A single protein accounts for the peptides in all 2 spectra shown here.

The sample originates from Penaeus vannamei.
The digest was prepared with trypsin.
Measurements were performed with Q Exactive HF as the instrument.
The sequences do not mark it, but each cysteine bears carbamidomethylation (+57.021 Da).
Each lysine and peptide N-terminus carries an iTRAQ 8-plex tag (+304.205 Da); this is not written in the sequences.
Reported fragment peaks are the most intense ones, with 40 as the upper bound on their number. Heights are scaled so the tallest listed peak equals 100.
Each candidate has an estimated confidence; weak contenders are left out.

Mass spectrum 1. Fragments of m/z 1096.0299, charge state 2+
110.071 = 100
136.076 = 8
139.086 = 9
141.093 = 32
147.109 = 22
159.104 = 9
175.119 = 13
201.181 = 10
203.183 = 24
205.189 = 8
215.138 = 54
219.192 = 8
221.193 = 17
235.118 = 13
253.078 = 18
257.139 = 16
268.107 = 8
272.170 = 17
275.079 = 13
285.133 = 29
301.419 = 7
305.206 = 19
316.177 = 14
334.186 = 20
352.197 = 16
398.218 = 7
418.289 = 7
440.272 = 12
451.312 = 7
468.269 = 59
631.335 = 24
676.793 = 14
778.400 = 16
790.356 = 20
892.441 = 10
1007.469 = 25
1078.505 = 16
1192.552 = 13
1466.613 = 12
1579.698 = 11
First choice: YYFNDANCNLIFHPV
Confidence in the match: 0.99
Alternatives: n/a
Peak annotations: 110.071 (imm(H)) | 136.076 (imm(Y)) | 215.138 (y2) | 235.118 (int(HP)) | 257.139 (int(FH-CO)) | 275.079 (int(NC)) | 285.133 (int(FH)) | 334.186 (y3-H2O) | 352.197 (y3) | 398.218 (int(IFH)) | 440.272 (a1) | 468.269 (b1) | 631.335 (b2) | 778.400 (b3) | 892.441 (b4) | 1007.469 (b5) | 1078.505 (b6) | 1192.552 (b7) | 1466.613 (b9) | 1579.698 (b10)

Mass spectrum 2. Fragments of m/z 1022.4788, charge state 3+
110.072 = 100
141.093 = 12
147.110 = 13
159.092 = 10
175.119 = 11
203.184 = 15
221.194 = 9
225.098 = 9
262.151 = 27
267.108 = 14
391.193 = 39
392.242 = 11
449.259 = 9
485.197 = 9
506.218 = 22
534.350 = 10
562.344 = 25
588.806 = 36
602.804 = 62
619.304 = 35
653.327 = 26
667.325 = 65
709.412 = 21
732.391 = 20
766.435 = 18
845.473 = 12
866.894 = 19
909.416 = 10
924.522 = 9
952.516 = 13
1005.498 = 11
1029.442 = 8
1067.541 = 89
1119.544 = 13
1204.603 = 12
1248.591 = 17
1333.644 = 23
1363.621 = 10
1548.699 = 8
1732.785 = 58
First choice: SGLFGWDHEPSGGADENCLILDESR
Confidence in the match: 0.99
Alternatives: n/a
Peak annotations: 110.072 (imm(H)) | 159.092 (imm(W)) | 175.119 (y1) | 262.151 (y2) | 267.108 (int(HE)) | 391.193 (y3) | 392.242 (b1) | 449.259 (b2) | 485.197 (int(PSGGAD)) | 506.218 (y4) | 534.350 (a3) | 562.344 (b3) | 602.804 (b8^2+) | 619.304 (y5) | 667.325 (b9^2+) | 709.412 (b4) | 732.391 (y6) | 766.435 (b5) | 845.473 (y7) | 866.894 (y16^2+) | 909.416 (b15^2+) | 924.522 (a6) | 952.516 (b6) | 1005.498 (y8) | 1067.541 (b7) | 1119.544 (y9) | 1204.603 (b8) | 1248.591 (y10) | 1333.644 (b9) | 1363.621 (y11) | 1548.699 (y14) | 1732.785 (y16)

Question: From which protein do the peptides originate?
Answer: C-type lectin 4 (C7M84_010518, A0A3R7SQW2).

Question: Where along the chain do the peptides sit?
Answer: SGLFGWDHEPSGGADENCLILDESR (112-136), YYFNDANCNLIFHPV (138-152).

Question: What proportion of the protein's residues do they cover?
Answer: 40 of 155 amino acid residues (26%).